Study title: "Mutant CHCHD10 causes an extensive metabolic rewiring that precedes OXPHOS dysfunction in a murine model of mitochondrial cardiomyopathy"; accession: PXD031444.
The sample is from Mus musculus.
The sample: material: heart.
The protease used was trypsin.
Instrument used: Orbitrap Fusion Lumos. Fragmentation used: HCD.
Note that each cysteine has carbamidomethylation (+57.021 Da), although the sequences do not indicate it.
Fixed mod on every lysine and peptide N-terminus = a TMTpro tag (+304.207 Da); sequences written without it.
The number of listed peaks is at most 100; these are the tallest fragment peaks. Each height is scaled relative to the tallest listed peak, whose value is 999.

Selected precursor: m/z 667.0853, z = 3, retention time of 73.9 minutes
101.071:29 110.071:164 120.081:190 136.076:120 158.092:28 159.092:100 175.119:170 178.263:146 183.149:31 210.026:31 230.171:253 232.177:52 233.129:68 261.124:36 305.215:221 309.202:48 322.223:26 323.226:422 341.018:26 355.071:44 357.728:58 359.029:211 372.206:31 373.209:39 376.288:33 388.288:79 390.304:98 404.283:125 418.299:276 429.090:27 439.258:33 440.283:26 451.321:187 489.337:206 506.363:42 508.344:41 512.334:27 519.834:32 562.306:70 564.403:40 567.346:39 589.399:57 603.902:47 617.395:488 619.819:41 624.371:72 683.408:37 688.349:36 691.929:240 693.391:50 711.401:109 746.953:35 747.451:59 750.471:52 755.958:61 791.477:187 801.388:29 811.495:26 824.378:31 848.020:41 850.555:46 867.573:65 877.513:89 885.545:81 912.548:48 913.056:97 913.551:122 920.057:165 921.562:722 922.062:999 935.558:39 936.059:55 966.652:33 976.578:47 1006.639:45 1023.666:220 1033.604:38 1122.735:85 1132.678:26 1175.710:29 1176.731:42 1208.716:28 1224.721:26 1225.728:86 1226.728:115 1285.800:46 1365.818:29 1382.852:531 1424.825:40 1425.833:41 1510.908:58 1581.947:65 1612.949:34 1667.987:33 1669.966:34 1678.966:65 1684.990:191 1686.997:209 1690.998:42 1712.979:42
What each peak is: 175.119 y1 | 867.573 y4 | 966.652 y5 | 1023.666 y6 | 512.334 y6^2 | 1122.735 y7 | 1285.800 y8 | 1382.852 y9 | 691.929 y9^2 | 1510.908 y10 | 755.958 y10^2 | 1581.947 y11 | 791.477 y11^2 | 418.299 b1 | 489.337 b2 | 617.395 b3 | 877.513 b5 | 976.578 b6 | 1033.604 b7 | 1132.678 b8 | 158.092 y1-NH3 | 850.555 y4-NH3 | 1006.639 y6-NH3 | 1365.818 y9-NH3 | 747.451 y10-NH3^2 | 390.304 a1 | 589.399 a3 | 101.071 Q immonium | 120.081 F immonium | 136.076 Y immonium | 305.215 cleaved tag
Likeliest peptide: LAQPYVGVFLKR
Confidence in the match: near certain
Not ruled out: none close
Mods: only the fixed ones; Precursor error: +3.3 ppm; Intensity explained: 37%; Bonds covered: 9 of 11; Protein match: Lon protease homolog, mitochondrial (Lonp1, Q8CGK3); Taxon: Mus musculus; Order taken from the database: F9-K11